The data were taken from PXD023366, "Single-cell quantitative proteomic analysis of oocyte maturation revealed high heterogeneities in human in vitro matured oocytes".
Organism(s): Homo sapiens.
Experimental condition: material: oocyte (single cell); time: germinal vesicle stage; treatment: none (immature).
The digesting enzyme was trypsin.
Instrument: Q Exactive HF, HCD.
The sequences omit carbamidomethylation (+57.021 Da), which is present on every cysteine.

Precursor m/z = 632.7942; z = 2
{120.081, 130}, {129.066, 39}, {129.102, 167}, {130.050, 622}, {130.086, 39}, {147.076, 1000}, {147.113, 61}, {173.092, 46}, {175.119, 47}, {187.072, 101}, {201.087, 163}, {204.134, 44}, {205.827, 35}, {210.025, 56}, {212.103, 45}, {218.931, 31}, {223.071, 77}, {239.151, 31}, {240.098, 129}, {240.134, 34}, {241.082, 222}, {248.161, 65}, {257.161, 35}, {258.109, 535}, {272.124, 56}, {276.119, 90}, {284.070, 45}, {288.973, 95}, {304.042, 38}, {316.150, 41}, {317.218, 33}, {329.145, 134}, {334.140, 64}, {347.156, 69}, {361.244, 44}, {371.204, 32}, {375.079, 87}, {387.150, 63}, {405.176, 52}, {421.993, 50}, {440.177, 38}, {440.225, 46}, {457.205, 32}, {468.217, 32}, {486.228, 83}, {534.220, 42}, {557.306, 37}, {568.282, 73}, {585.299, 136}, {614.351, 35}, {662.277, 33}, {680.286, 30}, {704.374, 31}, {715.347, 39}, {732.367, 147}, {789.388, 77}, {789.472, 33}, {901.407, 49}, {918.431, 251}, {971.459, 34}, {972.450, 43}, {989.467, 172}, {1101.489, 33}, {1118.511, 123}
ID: KQNDVFGEAEQ
ID confidence: very high, 99%
Modifications: none | Calculated mass: 1263.5731 Da | Error: +0.6 ppm | Intensity explained: 72% | From protein: Rab GDP dissociation inhibitor alpha (GDI1, P31150) | Organism: Homo sapiens | Observed mass: 1263.574 Da | Residues the ladder does not order: K1-Q2
Fragment matches:
y1 147.08
y2 276.12
y3 347.16
y6 680.29
b2 257.16
b3 371.20
b4 486.23
b5 585.30
b6 732.37
b7 789.39
b8 918.43
b9 989.47
b10 1118.51
y1-H2O 129.07
y1-NH3 130.05
y2-H2O 258.11
y3-H2O 329.15
y6-H2O 662.28
b2-H2O 239.15
b2-NH3 240.13
b4-H2O 468.22
b6-NH3 715.35
b8-NH3 901.41
b9-H2O 971.46
b9-NH3 972.45
b10-NH3 1101.49
a5 557.31
a6 704.37
int. EA-CO 173.09
int. GE 187.07
int. EA 201.09
int. FGE 334.14
int. GEAE 387.15
int. FGEA 405.18
int. QNDV 457.21
Imm-F 120.08